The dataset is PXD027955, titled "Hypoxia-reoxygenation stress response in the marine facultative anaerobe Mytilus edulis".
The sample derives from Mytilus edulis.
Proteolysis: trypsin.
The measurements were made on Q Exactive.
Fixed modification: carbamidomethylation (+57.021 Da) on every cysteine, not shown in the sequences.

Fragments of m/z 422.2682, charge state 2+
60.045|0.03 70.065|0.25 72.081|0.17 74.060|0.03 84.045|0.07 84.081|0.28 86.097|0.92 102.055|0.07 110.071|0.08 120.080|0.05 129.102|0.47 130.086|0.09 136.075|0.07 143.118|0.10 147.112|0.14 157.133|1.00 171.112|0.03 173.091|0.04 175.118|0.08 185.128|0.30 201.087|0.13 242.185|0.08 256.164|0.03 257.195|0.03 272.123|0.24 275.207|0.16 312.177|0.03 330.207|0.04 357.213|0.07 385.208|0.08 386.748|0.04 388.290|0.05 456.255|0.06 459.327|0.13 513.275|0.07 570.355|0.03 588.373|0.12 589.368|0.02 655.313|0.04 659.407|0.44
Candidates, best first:
  ALAEALKK (fairly confident, 95%)
  AIAEALKK (doubtful, 5%)
Elemental formula: C38H70N10O11; Monoisotopic mass: 842.5226 Da; Precursor mass error: -0.8 ppm; Bonds covered: 7 of 7; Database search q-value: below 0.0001; Stretches of unproven order: none
What each peak is (best match): 84.045 [immonium E-H2O] | 84.081 [immonium K-NH3] | 86.097 [immonium L/I] | 102.055 [immonium E] | 129.102 [y1-H2O] | 130.086 [y1-NH3] | 147.112 [y1] | 157.133 [a2] | 173.091 [int AE-CO] | 185.128 [b2] | 201.087 [int AE] | 242.185 [int LK] | 256.164 [b3] | 257.195 [y2-H2O] | 272.123 [int AEA] | 275.207 [y2] | 330.207 [y6²⁺] | 357.213 [a4] | 385.208 [b4] | 386.748 [y7²⁺] | 388.290 [y3] | 459.327 [y4] | 570.355 [y5-H2O] | 588.373 [y5] | 659.407 [y6]